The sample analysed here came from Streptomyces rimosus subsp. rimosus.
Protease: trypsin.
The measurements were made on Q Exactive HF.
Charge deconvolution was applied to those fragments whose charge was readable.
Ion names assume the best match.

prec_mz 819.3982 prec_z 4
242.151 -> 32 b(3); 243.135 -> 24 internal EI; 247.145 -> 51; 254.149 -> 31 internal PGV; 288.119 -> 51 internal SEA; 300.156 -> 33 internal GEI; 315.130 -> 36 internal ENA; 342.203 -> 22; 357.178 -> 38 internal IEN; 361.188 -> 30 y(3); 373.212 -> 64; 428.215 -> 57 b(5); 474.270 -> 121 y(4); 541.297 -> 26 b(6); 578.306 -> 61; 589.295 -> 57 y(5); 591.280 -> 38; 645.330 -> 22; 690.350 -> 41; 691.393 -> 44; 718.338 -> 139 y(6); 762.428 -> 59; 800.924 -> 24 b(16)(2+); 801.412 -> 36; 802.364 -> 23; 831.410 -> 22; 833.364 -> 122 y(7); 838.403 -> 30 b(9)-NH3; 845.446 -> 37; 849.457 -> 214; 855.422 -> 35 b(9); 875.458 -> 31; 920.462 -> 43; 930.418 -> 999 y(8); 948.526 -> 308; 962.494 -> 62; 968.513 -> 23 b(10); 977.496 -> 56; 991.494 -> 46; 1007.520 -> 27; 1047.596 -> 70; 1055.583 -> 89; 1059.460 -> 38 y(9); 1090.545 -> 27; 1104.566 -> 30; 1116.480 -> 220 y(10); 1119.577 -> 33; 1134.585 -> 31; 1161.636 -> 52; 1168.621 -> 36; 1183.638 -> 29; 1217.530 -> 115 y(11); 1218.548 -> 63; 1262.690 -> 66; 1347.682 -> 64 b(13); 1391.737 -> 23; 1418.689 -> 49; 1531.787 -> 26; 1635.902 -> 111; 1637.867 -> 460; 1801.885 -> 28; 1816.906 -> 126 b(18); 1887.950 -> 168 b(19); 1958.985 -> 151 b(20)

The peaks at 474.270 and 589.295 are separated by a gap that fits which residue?
The gap amounts to 115.025; the matching residue is aspartate (D) at residue mass 115.027.

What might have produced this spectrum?
  IGAGEIENALLEHPGVSEAAVTGEPDEDLGER (very high, 99%)

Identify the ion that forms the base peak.
Peak at m/z 930.418, assigned y(8): the last 8 residues (PDEDLGER), charge 1+.

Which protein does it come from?
Long-chain-fatty-acid--CoA ligase (lcfB7, A0ABY3ZCG6), residues 393 to 424.